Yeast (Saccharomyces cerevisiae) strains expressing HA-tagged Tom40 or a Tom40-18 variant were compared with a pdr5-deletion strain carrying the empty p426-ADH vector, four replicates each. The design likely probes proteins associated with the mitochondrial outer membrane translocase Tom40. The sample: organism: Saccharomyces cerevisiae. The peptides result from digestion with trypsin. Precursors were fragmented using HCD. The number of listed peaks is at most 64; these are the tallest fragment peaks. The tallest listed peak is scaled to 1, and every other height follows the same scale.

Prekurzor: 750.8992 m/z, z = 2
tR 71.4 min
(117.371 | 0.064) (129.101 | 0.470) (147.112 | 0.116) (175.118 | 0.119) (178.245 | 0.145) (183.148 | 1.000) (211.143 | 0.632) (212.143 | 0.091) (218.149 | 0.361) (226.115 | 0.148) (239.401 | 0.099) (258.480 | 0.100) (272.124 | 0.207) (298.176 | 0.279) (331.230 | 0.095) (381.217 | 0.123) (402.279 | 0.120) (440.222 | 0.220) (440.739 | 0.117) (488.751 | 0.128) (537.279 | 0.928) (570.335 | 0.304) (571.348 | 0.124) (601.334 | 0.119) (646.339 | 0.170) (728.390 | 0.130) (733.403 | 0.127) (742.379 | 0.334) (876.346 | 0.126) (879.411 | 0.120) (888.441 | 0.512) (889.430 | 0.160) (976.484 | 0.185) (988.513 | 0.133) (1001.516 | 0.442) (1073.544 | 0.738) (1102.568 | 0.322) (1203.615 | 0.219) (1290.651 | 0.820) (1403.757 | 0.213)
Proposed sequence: PLSTTLNQDEAIAK - very high
Modifications: none | Elemental formula: C64H109N17O24 | Theoretical neutral mass: 1499.7831 Da | Error: +0.5 ppm | Explained intensity: 54% | Bond coverage: 9 of 13 | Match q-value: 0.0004 | Residues whose order the peaks leave open: P1-L2, N7-Q8, D9-A11
Fragment ions: 129.101 y1-H2O | 147.112 y1 | 183.148 a2 | 211.143 b2 | 218.149 y2 | 298.176 b3 | 331.230 y3 | 381.217 b4-H2O | 646.339 y6 | 742.379 p-NH3++ | 888.441 y8 | 1001.516 y9 | 1102.568 y10 | 1203.615 y11 | 1290.651 y12